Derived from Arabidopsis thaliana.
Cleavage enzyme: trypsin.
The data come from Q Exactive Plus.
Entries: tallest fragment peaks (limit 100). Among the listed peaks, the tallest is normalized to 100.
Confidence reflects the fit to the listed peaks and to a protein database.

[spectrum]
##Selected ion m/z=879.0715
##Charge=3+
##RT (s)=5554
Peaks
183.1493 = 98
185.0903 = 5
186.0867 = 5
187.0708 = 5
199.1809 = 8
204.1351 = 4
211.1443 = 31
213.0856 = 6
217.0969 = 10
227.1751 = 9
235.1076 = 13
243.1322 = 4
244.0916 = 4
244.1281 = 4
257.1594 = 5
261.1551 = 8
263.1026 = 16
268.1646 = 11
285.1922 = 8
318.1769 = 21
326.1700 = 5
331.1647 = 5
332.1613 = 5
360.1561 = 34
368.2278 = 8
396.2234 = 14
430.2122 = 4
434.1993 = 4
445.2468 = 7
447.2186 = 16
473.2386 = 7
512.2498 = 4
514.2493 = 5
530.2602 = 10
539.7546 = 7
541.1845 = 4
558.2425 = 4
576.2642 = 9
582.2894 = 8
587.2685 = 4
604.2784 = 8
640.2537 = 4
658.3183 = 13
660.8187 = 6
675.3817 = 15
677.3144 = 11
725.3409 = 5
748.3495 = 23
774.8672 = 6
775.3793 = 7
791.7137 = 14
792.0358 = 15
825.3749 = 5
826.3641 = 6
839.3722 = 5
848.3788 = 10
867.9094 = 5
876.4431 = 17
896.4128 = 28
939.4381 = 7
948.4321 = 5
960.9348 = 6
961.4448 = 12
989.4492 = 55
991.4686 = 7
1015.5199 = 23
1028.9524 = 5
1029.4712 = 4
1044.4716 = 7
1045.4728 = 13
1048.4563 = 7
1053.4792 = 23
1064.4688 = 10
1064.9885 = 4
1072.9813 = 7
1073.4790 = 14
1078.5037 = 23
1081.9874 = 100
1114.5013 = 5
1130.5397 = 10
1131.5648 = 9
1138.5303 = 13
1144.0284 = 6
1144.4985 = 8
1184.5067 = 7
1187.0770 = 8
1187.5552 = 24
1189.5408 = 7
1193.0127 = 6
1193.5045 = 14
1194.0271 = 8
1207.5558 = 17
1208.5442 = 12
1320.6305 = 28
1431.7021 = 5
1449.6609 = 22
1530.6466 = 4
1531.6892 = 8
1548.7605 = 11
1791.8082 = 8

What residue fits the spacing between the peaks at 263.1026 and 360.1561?
Observed 97.0535, residue mass 97.0528, matched to proline (P).

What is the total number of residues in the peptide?
Its length is 26 residues.

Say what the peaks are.
y2 at 204.1351, y3 at 261.1551, y4 at 318.1769, y5 at 447.2186, y6 at 576.2642, y7 at 677.3144, y8 at 748.3495, y9 at 876.4431, y10 at 991.4686, y11 at 1078.5037, y11++ at 539.7546, y12 at 1207.5558, y12++ at 604.2784, y13 at 1320.6305, y13++ at 660.8187, y14 at 1449.6609, y14++ at 725.3409, y15 at 1548.7605, y15++ at 774.8672, y17++ at 867.9094, y18 at 1791.8082, y18++ at 896.4128, y19++ at 960.9348, y20++ at 989.4492, y21++ at 1053.4792, y22++ at 1081.9874, y23++ at 1138.5303, b2 at 263.1026, b3 at 360.1561, b4 at 473.2386, b5 at 530.2602, b6 at 658.3183, y3-NH3 at 244.1281, y9-NH3++ at 430.2122, y12-H2O at 1189.5408, y21-H2O++ at 1044.4716, y22-H2O++ at 1072.9813, y22-NH3++ at 1073.4790, b5-H2O at 512.2498, b8-H2O at 826.3641, a2 at 235.1076, a3 at 332.1613, a4 at 445.2468, internal-PI-CO at 183.1493, internal-DP-CO at 185.0903, internal-GQ at 186.0867, internal-GE at 187.0708, internal-PI at 211.1443, internal-DP at 213.0856, internal-EL at 243.1322, internal-GEG at 244.0916, internal-PIG at 268.1646, internal-DPI at 326.1700, internal-PIGQ at 396.2234, internal-PIGQGE at 582.2894, y19++ isotope at 961.4448

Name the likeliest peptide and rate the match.
FDPIGQGEGGEVELESDKATEEGGGK
Confidence: 99%